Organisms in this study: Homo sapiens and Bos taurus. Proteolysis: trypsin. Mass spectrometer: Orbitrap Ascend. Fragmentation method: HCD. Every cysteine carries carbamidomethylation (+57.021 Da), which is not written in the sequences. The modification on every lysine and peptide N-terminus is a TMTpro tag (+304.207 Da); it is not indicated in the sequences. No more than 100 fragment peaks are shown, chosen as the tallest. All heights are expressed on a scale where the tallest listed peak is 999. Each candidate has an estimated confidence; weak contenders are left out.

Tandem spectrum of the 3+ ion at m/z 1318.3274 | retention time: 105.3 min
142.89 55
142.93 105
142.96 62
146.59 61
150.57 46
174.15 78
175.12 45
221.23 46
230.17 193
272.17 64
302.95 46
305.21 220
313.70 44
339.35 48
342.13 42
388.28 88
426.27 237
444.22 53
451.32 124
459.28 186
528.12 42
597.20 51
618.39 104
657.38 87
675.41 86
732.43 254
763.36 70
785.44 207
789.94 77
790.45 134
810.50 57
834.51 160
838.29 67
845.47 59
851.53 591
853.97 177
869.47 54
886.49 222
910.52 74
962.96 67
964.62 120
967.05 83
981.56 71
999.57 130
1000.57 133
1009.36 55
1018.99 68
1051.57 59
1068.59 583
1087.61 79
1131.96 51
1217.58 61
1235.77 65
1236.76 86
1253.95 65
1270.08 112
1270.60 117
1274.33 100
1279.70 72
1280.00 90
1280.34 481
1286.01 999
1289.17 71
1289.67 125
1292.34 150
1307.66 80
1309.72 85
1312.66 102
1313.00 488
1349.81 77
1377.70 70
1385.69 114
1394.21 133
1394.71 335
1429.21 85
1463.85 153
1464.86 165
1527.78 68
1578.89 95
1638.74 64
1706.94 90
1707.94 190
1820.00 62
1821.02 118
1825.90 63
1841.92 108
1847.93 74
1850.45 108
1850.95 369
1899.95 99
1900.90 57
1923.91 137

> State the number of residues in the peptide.
30 residues long.

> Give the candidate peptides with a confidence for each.
1. PGPTQTLS[Phospho]PNGENNNDIIQDNNGTIIPFRK - 99%

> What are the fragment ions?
[(305.21, "cleaved tag"), (426.27, "y4++"), (451.32, "y1"), (459.28, "b2"), (618.39, "y8++"), (657.38, "b4"), (675.41, "y9++"), (732.43, "y10++"), (785.44, "b5"), (789.94, "y11++"), (790.45, "y11++ 13C"), (834.51, "y4-NH3"), (845.47, "y12-NH3++"), (851.53, "y4"), (853.97, "y12++"), (886.49, "b6"), (910.52, "y13++"), (964.62, "y5"), (967.05, "y14++"), (981.56, "b7-H2O"), (999.57, "b7"), (1000.57, "b7 13C"), (1068.59, "b8-H3PO4"), (1235.77, "y8"), (1279.70, "b10-H3PO4"), (1312.66, "parent-NH3+++"), (1349.81, "y9"), (1385.69, "y22-NH3++"), (1394.21, "y22++"), (1394.71, "y22++ 13C"), (1463.85, "y10"), (1464.86, "y10 13C"), (1578.89, "y11"), (1706.94, "y12"), (1820.00, "y13")]

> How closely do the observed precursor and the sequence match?
The deviation from the calculated m/z of 1318.3398 is -9.4 ppm.

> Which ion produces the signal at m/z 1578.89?
Peak m/z 1578.89 -> y11: the last 11 residues (DNNGTIIPFRK), charge 1+.

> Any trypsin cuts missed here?
Missed cleavages: 1; C-terminal to R29.